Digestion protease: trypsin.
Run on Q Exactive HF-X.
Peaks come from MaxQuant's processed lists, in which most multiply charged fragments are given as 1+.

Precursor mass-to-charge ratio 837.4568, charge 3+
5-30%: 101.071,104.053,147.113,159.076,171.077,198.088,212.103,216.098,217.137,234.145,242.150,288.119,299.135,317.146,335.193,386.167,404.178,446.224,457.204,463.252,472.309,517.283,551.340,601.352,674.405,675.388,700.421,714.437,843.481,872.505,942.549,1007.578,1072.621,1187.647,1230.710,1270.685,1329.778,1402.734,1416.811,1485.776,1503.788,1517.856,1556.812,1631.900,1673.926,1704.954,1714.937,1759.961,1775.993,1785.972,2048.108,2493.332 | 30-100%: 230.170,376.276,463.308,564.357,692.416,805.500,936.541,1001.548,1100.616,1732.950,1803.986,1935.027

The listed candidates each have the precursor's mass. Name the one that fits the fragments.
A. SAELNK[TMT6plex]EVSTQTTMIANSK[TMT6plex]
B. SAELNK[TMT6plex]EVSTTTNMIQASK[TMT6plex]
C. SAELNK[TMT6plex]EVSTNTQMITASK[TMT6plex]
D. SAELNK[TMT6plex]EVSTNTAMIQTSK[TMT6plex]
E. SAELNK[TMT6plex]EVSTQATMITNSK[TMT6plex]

D
Series b and y, matched ions: 8 for A, 8 for B, 11 for C, 15 for D and 8 for E.

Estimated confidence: very high
Marked peaks: 101.071 = imm Q, 104.053 = imm M, 159.076 = b2, 198.088 = int(TN-H2O), 216.098 = int(TN), 230.170 = whole tag, 242.150 = int(IQ), 288.119 = b3, 299.135 = int(TNT-H2O), 317.146 = int(TNT), 376.276 = y1, 404.178 = int(STNT), 463.308 = y2, 472.309 = int(NK[TMT6plex]), 564.357 = y3, 601.352 = int(NK[TMT6plex]E), 674.405 = y4-H2O, 675.388 = y4-NH3, 692.416 = y4, 700.421 = int(NK[TMT6plex]EV), 714.437 = int(ELNK[TMT6plex]), 805.500 = y5, 872.505 = b6, 936.541 = y6, 1001.548 = b7, 1007.578 = y7, 1072.621 = a8, 1100.616 = b8, 1187.647 = b9, 1270.685 = b10-H2O, 1402.734 = b11, 1485.776 = b12-H2O, 1503.788 = b12, 1556.812 = b13-H2O